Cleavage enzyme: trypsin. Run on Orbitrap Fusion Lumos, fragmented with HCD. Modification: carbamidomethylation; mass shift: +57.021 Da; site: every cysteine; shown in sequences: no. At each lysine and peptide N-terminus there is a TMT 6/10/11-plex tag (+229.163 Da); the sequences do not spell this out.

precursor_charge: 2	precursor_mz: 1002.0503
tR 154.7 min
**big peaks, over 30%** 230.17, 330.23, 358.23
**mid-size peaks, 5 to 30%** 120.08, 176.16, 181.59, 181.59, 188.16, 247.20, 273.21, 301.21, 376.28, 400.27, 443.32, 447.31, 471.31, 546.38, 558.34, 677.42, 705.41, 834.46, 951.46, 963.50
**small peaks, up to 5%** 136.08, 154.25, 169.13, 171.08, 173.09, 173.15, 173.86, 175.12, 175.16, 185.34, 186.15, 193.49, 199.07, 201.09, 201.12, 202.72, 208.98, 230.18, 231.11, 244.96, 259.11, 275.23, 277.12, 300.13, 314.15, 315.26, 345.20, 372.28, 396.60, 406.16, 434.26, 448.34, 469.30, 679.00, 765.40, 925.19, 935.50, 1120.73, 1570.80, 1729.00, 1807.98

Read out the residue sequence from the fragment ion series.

Neutral precursor mass: 2002.086 Da, from m/z 1002.0503 at charge 2+.

The y ions, taken from the C-terminus, build up from water plus a proton (19.018):
y1 376.28: +357.26 = K(+229.16)
y2 447.31: +71.03 = A
y3 546.38: +99.07 = V
Gap from the last y ion to MH+: 1456.71 = an open gap

b series, read from the N-terminus, beginning at a proton (1.007):
b1 358.23: +357.22 = Q with the terminal +229.16
b2 471.31: +113.08 = L/I
b3 558.34: +87.03 = S
b4 705.41: +147.07 = F
b5 834.46: +129.05 = E
b6 963.50: +129.04 = E

Across the two ladders, b 963.50 to the complement of y 546.38: 494.22 = an open gap

From these steps alone: QLSFEE[gap 494.22]VAK. I and L are not distinguished.

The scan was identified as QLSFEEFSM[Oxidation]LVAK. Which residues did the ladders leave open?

The gap of 494.22 is FSM[Oxidation]L, calculated 494.220.
Peptide mass: 2002.085 Da (calculated).

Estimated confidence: 0.99
Marked peaks: 120.08 = immonium F, 230.17 = cleaved tag, 330.23 = a1, 358.23 = b1, 376.28 = y1, 406.16 = internal-FEE, 443.32 = a2, 447.31 = y2, 471.31 = b2, 546.38 = y3, 558.34 = b3, 677.42 = a4, 705.41 = b4, 834.46 = b5, 935.50 = a6, 963.50 = b6